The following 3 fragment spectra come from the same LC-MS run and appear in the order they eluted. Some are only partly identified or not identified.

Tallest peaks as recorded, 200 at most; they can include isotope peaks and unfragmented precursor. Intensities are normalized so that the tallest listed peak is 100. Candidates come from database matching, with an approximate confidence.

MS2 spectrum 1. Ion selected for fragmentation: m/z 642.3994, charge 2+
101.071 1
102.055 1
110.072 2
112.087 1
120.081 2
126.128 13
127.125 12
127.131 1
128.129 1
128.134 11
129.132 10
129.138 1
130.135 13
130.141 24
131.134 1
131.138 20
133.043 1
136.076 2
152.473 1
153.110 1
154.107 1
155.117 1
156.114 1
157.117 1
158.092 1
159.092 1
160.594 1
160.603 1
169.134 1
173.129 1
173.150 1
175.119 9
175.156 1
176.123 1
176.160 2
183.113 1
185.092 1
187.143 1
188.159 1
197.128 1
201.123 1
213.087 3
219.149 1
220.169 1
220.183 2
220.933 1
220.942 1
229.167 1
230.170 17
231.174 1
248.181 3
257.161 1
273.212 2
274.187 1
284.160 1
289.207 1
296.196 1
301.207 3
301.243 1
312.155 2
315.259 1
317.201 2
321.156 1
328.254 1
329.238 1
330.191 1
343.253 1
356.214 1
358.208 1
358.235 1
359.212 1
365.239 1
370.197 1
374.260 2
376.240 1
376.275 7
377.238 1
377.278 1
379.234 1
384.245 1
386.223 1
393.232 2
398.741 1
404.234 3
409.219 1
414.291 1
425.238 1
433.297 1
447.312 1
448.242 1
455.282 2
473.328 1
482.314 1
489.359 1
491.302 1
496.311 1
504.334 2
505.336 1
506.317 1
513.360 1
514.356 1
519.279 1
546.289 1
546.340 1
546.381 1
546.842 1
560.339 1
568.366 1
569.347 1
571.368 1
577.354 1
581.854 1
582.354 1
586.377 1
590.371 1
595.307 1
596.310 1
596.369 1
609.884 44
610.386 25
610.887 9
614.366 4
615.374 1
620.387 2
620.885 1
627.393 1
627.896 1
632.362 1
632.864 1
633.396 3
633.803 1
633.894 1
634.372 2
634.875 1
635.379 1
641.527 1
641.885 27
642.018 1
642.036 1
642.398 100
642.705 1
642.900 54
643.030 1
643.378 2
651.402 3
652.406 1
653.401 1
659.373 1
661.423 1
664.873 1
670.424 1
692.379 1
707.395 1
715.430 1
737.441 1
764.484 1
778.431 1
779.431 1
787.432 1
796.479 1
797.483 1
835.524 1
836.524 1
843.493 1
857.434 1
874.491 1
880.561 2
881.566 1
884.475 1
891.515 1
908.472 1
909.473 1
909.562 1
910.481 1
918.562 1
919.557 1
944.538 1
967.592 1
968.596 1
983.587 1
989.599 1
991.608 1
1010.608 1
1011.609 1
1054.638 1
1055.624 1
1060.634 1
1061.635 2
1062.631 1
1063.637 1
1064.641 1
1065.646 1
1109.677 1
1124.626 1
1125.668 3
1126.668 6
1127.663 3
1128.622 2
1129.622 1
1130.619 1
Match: [+229.1629]-SSPVPVLTVR
Confidence: likely
Ion assignments: 112.09 Imm-R-NH3, 126.13 reporter, 127.13 reporter, 127.13 reporter, 128.13 reporter, 128.13 reporter, 129.13 reporter, 129.14 reporter, 130.14 reporter, 130.14 reporter, 131.13 reporter, 131.14 reporter, 158.09 y1-NH3, 175.12 y1, 176.12 y1 M+1, 230.17 cleaved tag, 231.17 cleaved tag M+1, 257.16 y2-NH3, 274.19 y2, 289.21 a1, 317.20 b1, 358.21 y3-NH3, 376.24 a2, 386.22 b2-H2O, 404.23 b2, 633.40 prec-H2O 2+, 633.89 prec-H2O 2+ M+1, 642.40 prec 2+, 642.90 prec 2+ M+1, 796.48 b6, 797.48 b6 M+1, 880.56 y8, 881.57 a7, 909.56 b7, 967.59 y9, 968.60 y9 M+1, 1010.61 b8, 1011.61 b8 M+1, 1109.68 b9

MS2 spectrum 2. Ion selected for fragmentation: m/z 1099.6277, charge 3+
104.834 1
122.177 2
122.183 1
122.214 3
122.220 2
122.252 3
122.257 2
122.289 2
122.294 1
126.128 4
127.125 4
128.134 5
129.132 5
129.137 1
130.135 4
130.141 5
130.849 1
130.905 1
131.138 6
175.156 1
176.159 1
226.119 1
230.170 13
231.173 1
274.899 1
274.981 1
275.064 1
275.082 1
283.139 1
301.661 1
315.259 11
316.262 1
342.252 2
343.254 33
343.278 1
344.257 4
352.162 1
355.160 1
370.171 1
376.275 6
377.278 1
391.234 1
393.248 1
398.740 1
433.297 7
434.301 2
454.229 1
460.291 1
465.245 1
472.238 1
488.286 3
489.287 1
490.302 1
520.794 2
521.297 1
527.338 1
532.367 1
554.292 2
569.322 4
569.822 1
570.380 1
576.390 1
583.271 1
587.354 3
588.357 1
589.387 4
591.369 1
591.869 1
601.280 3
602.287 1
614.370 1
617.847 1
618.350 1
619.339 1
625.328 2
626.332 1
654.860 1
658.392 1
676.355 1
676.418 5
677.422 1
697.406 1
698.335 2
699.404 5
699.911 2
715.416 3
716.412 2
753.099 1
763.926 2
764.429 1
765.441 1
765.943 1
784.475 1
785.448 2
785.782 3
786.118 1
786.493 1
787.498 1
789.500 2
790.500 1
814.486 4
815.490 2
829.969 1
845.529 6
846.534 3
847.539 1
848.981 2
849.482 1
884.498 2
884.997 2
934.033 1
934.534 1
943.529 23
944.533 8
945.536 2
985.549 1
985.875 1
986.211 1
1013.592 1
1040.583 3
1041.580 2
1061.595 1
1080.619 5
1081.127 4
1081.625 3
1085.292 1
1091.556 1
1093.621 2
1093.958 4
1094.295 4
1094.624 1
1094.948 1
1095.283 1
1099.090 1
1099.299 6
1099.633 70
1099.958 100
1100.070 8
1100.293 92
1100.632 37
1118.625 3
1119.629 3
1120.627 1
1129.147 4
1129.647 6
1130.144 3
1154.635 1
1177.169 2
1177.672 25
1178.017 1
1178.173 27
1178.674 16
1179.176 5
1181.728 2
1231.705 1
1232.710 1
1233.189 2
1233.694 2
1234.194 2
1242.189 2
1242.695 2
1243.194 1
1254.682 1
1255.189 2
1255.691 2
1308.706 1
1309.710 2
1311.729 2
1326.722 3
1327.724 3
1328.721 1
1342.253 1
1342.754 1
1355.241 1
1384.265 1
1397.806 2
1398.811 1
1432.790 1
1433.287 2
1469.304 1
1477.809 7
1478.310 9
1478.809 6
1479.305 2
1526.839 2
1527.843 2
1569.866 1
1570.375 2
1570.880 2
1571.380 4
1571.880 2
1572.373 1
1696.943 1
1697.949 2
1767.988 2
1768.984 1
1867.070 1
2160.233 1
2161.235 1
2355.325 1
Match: [+229.1629]-QLVVDANNATAPQGSLAAILGSEPTATVK[+229.1629] with an M+2 precursor
Confidence: likely
Ion assignments: 126.13 reporter, 127.13 reporter, 128.13 reporter, 129.13 reporter, 129.14 reporter, 130.14 reporter, 130.14 reporter, 131.14 reporter, 230.17 cleaved tag, 231.17 cleaved tag M+1, 376.28 y1, 377.28 y1 M+1, 570.38 b3, 576.39 y3, 784.48 b5, 845.53 y6, 846.53 y6 M+1, 847.54 y6 M+2, 1061.60 y8, 1118.63 y9, 1119.63 y9 M+1, 1120.63 y9 M+2, 1154.64 b9, 1231.71 y10, 1232.71 y10 M+1, 1308.71 b11-H2O, 1309.71 b11-H2O M+1, 1326.72 b11, 1327.72 b11 M+1, 1328.72 b11 M+2, 1397.81 y12-H2O, 1398.81 y12-H2O M+1, 1469.30 y28 2+

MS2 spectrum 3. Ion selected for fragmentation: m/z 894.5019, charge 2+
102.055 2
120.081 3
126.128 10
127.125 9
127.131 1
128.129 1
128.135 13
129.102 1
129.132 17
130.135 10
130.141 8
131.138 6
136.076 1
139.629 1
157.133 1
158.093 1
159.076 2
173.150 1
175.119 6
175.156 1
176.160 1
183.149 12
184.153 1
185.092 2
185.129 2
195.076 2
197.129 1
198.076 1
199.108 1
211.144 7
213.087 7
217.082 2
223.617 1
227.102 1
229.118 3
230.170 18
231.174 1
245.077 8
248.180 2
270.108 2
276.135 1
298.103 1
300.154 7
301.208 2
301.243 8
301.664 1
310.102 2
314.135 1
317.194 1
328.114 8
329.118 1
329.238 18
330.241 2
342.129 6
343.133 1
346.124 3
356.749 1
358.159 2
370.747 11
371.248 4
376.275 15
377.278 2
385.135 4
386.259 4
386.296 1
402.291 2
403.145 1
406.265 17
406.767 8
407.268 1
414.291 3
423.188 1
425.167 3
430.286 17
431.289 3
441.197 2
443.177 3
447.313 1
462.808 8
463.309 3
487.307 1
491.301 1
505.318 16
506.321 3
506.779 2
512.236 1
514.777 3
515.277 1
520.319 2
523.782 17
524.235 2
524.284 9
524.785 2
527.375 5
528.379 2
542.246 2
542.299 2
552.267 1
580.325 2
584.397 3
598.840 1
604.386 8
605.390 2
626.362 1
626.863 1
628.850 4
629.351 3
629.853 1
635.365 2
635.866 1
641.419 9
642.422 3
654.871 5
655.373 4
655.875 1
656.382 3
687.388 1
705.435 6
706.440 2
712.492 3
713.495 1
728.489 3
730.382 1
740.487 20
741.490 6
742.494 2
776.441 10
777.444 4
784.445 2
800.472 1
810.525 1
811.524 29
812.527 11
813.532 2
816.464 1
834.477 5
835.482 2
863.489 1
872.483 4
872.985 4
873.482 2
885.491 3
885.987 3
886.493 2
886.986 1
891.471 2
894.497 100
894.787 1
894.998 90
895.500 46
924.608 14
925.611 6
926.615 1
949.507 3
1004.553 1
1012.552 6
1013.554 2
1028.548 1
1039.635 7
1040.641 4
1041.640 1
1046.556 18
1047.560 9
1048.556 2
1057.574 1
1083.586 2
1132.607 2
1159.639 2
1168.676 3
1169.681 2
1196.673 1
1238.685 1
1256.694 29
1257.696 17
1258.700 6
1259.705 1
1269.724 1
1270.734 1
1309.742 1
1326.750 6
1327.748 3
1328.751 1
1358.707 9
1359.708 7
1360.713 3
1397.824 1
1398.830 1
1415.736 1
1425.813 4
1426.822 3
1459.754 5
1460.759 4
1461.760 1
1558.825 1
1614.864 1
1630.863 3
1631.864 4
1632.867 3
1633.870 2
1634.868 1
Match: [+229.1629]-VTPEQLDALFQAAR
Confidence: near certain
Mods: a TMT 6/10/11-plex tag on the N-terminus | Calculated mass: 1786.9780 Da | Termini: one end was not made by the enzyme | Stretches of unproven order: P3-E4, F10-Q11
Ion assignments: 102.06 Imm-E, 120.08 Imm-F, 126.13 reporter, 127.13 reporter, 127.13 reporter, 128.13 reporter, 128.14 reporter, 129.13 reporter, 130.14 reporter, 130.14 reporter, 131.14 reporter, 158.09 y1-NH3, 175.12 y1, 230.17 cleaved tag, 231.17 cleaved tag M+1, 301.24 a1, 317.19 y3, 329.24 b1, 330.24 b1 M+1, 402.29 a2, 430.29 b2, 431.29 b2 M+1, 730.38 y13 2+, 776.44 y7, 777.44 y7 M+1, 784.45 b5, 885.49 prec-H2O 2+, 885.99 prec-H2O 2+ M+1, 886.49 prec-H2O 2+ M+2, 891.47 y8, 894.50 prec 2+, 895.00 prec 2+ M+1, 895.50 prec 2+ M+2, 1004.55 y9, 1012.55 b7, 1013.55 b7 M+1, 1083.59 b8, 1132.61 y10, 1168.68 a9, 1169.68 a9 M+1, 1196.67 b9, 1358.71 y12, 1359.71 y12 M+1, 1360.71 y12 M+2, 1459.75 y13, 1460.76 y13 M+1, 1461.76 y13 M+2

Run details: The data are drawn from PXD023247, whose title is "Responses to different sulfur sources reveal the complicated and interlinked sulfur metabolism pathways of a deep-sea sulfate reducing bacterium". The sample is from Oceanidesulfovibrio marinus. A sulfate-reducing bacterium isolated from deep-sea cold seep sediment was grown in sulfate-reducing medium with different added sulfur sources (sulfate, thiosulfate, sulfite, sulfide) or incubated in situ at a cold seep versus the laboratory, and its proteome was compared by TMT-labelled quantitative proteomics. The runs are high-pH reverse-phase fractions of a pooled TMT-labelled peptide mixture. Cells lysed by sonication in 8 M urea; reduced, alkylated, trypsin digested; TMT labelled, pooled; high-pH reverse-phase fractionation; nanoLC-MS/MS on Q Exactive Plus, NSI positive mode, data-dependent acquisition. The sample was digested using trypsin. Instrument and fragmentation method: Q Exactive Plus, HCD.